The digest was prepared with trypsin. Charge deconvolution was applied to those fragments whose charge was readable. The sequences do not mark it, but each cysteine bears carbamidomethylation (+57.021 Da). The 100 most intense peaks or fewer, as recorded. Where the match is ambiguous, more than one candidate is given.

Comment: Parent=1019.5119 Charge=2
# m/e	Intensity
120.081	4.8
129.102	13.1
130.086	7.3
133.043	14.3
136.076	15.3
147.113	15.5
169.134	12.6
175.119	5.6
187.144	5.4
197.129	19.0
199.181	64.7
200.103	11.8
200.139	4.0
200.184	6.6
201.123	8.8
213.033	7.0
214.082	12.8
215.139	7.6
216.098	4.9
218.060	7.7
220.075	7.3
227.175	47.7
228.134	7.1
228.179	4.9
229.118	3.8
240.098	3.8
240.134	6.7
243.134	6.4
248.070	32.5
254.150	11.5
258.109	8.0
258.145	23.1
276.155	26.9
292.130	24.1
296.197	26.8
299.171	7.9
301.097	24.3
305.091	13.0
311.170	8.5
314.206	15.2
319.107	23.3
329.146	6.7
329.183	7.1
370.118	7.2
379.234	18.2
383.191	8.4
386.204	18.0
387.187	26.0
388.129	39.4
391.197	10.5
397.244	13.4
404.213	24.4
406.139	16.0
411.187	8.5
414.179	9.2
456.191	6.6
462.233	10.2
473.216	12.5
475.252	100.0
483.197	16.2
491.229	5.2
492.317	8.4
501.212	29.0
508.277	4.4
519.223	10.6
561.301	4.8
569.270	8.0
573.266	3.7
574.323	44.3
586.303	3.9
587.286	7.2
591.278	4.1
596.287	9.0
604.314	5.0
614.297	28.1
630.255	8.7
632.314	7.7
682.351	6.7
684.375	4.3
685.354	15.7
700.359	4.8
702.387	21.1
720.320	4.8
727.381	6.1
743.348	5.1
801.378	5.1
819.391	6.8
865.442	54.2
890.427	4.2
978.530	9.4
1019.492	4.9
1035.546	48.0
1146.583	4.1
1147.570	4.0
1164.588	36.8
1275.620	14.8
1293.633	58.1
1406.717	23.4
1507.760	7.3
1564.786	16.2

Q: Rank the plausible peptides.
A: {"LLSCGTIEEGIYQVAQEK": "99%"}

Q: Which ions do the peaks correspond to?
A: y1 +K (147.113), y2 +E (276.155), y3 +Q (404.213), y4 +A (475.252), y5 +V (574.323), y7 +YQ (865.442), y8 +I (978.530), y9 +G (1035.546), y10 +E (1164.588), y11 +E (1293.633), y12 +I (1406.717), y13 +T (1507.760), y14 +G (1564.786), b2 +LL (227.175), b3 +S (314.206), b6 +CGT (632.314), y1-H2O (129.102), y1-NH3 (130.086), y2-H2O (258.145), y3-H2O (386.204), y3-NH3 (387.187), y6-NH3 (685.354), y10-H2O (1146.583), y10-NH3 (1147.570), y11-H2O (1275.620), b3-H2O (296.197), b6-H2O (614.297), b7-H2O (727.381), a2 (199.181), a6 (604.314), int(TI-CO) (187.144), int(TI-H2O) (197.129), int(AQ) (200.103), int(QV-CO) (200.139), int(LS) (201.123), int(TI) (215.139), int(CG) (218.060), int(SC-CO) (220.075), int(QV) (228.134), int(QE-H2O) (240.098), int(IE) (243.134), int(SC) (248.070), int(QE) (258.109), int(YQ) (292.130), int(QVA) (299.171), int(CGT-H2O) (301.097), int(SCG) (305.091), int(CGT) (319.107), int(AQE) (329.146), int(YQV) (391.197), int(SCGT) (406.139), int(GIYQ) (462.233), imm(C(cam)) (133.043), imm(Y) (136.076), a2 13C (200.184), b2 13C (228.179)

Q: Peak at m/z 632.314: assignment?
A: What appears at m/z 632.314 is b6, namely the first 6 residues (LLSCGT), charge 1+.

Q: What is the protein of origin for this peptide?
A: SWI/SNF-related matrix-associated actin-dependent regulator of chromatin subfamily A containing DEAD/H box 1 homolog (LOC118269232, A0A9R0D4N5, Spodoptera frugiperda), residues 833 to 850; it is shared, with other genes numbering 1.

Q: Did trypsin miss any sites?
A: No missed sites.